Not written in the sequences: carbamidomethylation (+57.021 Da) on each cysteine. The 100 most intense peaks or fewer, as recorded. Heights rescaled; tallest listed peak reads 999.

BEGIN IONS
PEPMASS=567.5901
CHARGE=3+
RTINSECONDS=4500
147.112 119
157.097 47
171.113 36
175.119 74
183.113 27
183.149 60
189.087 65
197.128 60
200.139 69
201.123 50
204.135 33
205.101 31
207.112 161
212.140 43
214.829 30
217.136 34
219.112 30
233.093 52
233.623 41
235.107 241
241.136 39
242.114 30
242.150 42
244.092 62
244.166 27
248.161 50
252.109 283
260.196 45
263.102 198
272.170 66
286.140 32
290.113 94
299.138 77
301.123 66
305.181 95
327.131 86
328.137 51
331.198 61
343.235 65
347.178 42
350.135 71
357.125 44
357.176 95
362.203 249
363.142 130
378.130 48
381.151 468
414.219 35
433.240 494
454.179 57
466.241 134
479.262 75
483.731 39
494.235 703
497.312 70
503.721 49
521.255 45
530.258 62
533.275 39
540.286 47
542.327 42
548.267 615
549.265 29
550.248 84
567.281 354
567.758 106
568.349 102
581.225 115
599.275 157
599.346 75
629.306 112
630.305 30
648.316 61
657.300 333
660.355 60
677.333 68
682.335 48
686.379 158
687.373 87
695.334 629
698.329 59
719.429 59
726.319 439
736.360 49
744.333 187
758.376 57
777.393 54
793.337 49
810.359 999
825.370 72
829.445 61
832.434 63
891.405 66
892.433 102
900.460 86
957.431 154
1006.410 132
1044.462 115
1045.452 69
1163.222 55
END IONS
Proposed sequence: HNEIYSFDFDAGGTK
How sure: firm, 99%
Modified residues: none
Chemical formula: C76H105N19O26
Theoretical neutral mass: 1699.7478 Da
Bonds covered: 13 of 14
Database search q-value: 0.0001
Protein: Anaphase-promoting complex subunit 4 WD40 domain-containing protein (g.16689, A0A1B6G4E3)
Measured neutral mass: 1699.748 Da
Order not shown by the fragments: H1-N2
What each peak is:
y8+: 810.359
b4+: 494.235
y7+: 695.334
y6+: 548.267
y5+: 433.240
b3+: 381.151
b6-H2O+: 726.319
b5+: 657.300
b2+: 252.109
y4+: 362.203
int(SF): 235.107
int(FD): 263.102
b6+: 744.333
int(SF-CO): 207.112
y9+: 957.431
a4+: 466.241
b3-H2O+: 363.142
y1+: 147.112
y10+: 1044.462
a5+: 629.306
y3+: 305.181
int(NEI): 357.176
int(SFD): 350.135
b7+: 891.405
int(NE): 244.092
y6-H2O+: 530.258
y2+: 248.161
y8-NH3+: 793.337
b8++: 503.721
int(DFD): 378.130
a5+ iso1: 630.305
y6+ iso1: 549.265

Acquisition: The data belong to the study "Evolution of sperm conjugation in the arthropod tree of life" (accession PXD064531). Digested with trypsin. Note that the instrument was Orbitrap Fusion Lumos.